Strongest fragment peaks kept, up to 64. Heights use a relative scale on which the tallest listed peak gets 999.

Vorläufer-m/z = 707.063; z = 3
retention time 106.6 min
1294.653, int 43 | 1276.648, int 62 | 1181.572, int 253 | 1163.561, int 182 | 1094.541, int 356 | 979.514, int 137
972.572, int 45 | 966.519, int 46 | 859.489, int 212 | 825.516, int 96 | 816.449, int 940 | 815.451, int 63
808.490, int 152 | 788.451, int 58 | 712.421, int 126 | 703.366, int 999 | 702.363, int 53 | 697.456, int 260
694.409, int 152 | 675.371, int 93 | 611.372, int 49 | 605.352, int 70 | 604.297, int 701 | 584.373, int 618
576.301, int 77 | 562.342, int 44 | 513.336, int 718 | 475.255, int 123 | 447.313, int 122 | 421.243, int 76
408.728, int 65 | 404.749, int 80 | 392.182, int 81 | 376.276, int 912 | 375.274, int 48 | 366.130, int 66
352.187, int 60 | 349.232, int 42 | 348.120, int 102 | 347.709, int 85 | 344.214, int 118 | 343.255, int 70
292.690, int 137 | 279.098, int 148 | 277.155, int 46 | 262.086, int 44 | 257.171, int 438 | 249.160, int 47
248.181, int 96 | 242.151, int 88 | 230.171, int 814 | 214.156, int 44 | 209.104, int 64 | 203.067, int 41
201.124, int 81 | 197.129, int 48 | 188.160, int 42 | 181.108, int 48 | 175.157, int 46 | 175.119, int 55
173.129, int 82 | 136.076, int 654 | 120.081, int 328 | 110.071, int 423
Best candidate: [+229.1629]-NMEVLYDSLQLAHK[+229.1629], 99%
Monoisotopic mass: 2118.1549 Da | Share of listed intensity explained: 84% | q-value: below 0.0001 | Protein match: DNA polymerase epsilon catalytic subunit A (POLE, Q07864) | Protein positions: 796-809 | Measured neutral mass: 2118.167 Da | Order not shown by the fragments: none
Peak assignments:
ion	m/z
imm H	110.07
imm Y	136.08
internal-SL-CO	173.13
internal-AH-CO	181.11
internal-SL	201.12
internal-DS	203.07
internal-AH	209.10
internal-LQ-CO	214.16
intact tag	230.17
internal-LQ	242.15
internal-LY-CO	249.16
y2++	257.17
internal-LY	277.16
internal-YD	279.10
y3++	292.69
b1	344.21
internal-YDS-H2O	348.12
y4++	349.23
internal-YDS	366.13
y1	376.28
internal-LYD	392.18
y5-NH3++	404.75
b2	475.26
y2	513.34
a3	576.30
y3	584.37
b3	604.30
a4	675.37
y4	697.46
b4	703.37
a5	788.45
y5-NH3	808.49
b5	816.45
y5	825.52
b6	979.51
b7	1094.54
b8-H2O	1163.56
b8	1181.57
b9-H2O	1276.65
b9	1294.65

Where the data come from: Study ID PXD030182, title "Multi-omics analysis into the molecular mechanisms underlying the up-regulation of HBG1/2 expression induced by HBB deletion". The sample was taken from Homo sapiens. Sample conditions: strain: HUDEP2; material: cells; mixed conditions: wild type and HBB knockout. Proteins were cut into peptides with trypsin. The fragmentation method was HCD, and the measurements were made on LTQ Orbitrap.